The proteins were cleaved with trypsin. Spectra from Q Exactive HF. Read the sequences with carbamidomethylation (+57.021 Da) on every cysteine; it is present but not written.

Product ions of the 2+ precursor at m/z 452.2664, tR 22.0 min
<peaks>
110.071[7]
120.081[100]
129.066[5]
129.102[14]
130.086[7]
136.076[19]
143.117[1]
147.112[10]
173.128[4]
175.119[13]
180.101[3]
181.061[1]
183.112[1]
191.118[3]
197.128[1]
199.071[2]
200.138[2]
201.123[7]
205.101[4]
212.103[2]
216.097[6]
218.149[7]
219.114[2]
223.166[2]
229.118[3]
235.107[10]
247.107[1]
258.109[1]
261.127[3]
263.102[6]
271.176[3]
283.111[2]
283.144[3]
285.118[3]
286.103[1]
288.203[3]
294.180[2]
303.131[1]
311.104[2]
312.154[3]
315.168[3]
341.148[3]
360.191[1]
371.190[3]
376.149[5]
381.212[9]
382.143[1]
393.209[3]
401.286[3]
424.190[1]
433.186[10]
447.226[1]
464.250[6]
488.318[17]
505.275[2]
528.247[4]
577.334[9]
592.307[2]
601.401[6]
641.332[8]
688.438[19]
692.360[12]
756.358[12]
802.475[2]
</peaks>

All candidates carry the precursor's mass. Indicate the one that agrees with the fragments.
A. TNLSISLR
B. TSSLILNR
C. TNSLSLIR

Best fit: C
b and y ions with a match: 6 for A, 2 for B and 9 for C.

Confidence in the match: confident
Peak annotations:
175.119 → y1
288.203 → y2
401.286 → y3
488.318 → y4
601.401 → y5
688.438 → y6
802.475 → y7
216.097 → b2
303.131 → b3
271.176 → y2-NH3
199.071 → b2-NH3
285.118 → b3-H2O
286.103 → b3-NH3